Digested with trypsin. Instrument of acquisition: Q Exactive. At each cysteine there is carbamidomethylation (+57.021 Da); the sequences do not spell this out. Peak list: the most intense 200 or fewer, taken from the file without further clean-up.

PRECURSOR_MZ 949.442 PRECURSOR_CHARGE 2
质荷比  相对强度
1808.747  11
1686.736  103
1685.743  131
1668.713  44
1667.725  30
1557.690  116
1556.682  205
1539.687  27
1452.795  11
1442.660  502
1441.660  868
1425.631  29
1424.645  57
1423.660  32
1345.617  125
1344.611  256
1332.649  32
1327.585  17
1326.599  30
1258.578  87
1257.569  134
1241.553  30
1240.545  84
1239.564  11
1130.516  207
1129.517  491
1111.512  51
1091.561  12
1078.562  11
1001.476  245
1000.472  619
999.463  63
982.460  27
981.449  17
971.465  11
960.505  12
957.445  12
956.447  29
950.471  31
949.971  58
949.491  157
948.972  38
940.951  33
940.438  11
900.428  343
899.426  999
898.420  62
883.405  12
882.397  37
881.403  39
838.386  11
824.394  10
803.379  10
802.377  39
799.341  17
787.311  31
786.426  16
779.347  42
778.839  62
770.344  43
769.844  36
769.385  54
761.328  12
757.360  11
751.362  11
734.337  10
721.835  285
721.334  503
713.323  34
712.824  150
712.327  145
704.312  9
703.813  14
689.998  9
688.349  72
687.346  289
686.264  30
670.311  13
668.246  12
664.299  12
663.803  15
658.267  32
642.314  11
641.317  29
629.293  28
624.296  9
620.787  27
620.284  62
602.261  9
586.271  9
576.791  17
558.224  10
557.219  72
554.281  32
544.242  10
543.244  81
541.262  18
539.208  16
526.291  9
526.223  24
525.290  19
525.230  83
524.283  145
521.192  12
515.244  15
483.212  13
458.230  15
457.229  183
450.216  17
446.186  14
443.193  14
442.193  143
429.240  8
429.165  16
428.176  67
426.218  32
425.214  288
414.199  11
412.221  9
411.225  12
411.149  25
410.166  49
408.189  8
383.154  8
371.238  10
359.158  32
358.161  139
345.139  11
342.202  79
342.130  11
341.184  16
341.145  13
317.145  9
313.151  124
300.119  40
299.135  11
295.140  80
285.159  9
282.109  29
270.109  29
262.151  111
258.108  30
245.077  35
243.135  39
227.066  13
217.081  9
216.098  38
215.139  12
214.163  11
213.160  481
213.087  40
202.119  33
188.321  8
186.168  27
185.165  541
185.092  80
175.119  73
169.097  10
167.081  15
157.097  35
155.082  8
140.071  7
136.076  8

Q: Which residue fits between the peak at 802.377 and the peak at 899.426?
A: Delta = 97.049; match: proline (P) (residue mass 97.053).

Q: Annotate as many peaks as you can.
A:
- y1 +R, 175.119
- y2 +S, 262.151
- y3 +Y, 425.214
- y4 +V, 524.283
- y5 +Y, 687.346
- y6 +D, 802.377
- y7 +P, 899.426
- y8 +T, 1000.472
- y9 +E, 1129.517
- y11 +TN, 1344.611
- y12 +P, 1441.660
- y12²⁺, 721.334
- y13 +D, 1556.682
- y14 +E, 1685.743
- b2 +VL, 213.160
- b3 +E, 342.202
- b4 +D, 457.229
- b5 +P, 554.281
- b8 +TNE, 898.420
- b9 +T, 999.463
- y3-NH3, 408.189
- y8-H2O, 982.460
- y9-H2O, 1111.512
- y11-H2O, 1326.599
- y11-NH3, 1327.585
- y11-H2O²⁺, 663.803
- y12-H2O, 1423.660
- y12-NH3, 1424.645
- y12-H2O²⁺, 712.327
- y12-NH3²⁺, 712.824
- y13-H2O²⁺, 769.844
- y14-H2O, 1667.725
- y14-NH3, 1668.713
- b7-H2O, 751.362
- b9-H2O, 981.449
- a2, 185.165
- a5, 526.291
- a9, 971.465
- parent-H2O²⁺, 940.438
- int(DP-CO), 185.092
- int(DP), 213.087
- int(LE-CO), 215.139
- int(TN), 216.098
- int(ED-CO), 217.081
- int(ED-H2O), 227.066
- int(LE), 243.135
- int(ED), 245.077
- int(PTN-H2O), 295.140
- int(PTN), 313.151
- int(EDP), 342.130
- int(TNE), 345.139
- int(LED), 358.161
- int(DPTN), 428.176
- int(PTNE), 442.193
- int(TNET), 446.186
- int(PTNET), 543.244
- Y immonium, 136.076
- a2 13C, 186.168
- b2 13C, 214.163
- y3 13C, 426.218
- int(PTNE) 13C, 443.193
- b4 13C, 458.230
- y4 13C, 525.290
- int(PTNET) 13C, 544.242
- y11-H2O²⁺ 13C, 664.299
- y5 13C, 688.349
- y12-NH3²⁺ 13C, 713.323
- y12²⁺ 13C, 721.835
- y13-H2O²⁺ 13C, 770.344
- y6 13C, 803.379
- y7 13C, 900.428
- y8 13C, 1001.476
- y9 13C, 1130.516
- y11 13C, 1345.617
- y12 13C, 1442.660
- y13 13C, 1557.690
- y14 13C, 1686.736

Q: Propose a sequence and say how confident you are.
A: VLEDPTNETPDYVYSR
How sure: high, 99%

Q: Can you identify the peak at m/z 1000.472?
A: m/z 1000.472, ion y8, the last 8 residues (TPDYVYSR), charge 1+.

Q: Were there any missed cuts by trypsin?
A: Count: 0.

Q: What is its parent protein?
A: Argininosuccinate synthase (argG, A0ABX6EJS6, Methylocystis rosea), residues 199 to 214.

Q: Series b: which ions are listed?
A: b2, b3, b4, b5, b8 and b9.